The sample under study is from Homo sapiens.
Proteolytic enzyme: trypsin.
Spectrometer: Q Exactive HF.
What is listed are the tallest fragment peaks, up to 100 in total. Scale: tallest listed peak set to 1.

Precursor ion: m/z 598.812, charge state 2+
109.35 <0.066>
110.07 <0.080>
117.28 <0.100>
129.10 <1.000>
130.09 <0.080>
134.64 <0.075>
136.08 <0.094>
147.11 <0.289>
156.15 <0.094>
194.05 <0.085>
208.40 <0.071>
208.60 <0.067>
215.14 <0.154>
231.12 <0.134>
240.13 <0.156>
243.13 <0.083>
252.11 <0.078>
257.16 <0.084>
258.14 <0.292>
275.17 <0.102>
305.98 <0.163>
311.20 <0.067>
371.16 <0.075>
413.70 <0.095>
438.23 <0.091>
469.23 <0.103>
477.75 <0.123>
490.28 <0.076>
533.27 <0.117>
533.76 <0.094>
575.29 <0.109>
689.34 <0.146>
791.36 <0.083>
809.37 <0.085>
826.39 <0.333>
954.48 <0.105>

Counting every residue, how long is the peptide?
Length: 9 residues.

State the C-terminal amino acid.
It is lysine (K).

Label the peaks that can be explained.
147.11 y1, 275.17 y2, 438.23 y3, 575.29 y4, 689.34 y5, 826.39 y6, 413.70 y6(2+), 954.48 y7, 477.75 y7(2+), 243.13 b2, 129.10 y1-18, 130.09 y1-17, 257.16 y2-18, 258.14 y2-17, 809.37 y6-17, 469.23 y7-17(2+), 533.27 y8-18(2+), 533.76 y8-17(2+), 490.28 b4-18, 215.14 a2, 252.11 internal-HN, 110.07 imm H, 136.08 imm Y

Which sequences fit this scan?
IEKHNHYQK, 99%

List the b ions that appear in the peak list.
b2.

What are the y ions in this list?
y1, y2, y3, y4, y5, y6 and y7.

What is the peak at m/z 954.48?
The peak at m/z 954.48 comes from y7, that is, the last 7 residues (KHNHYQK), charge 1+.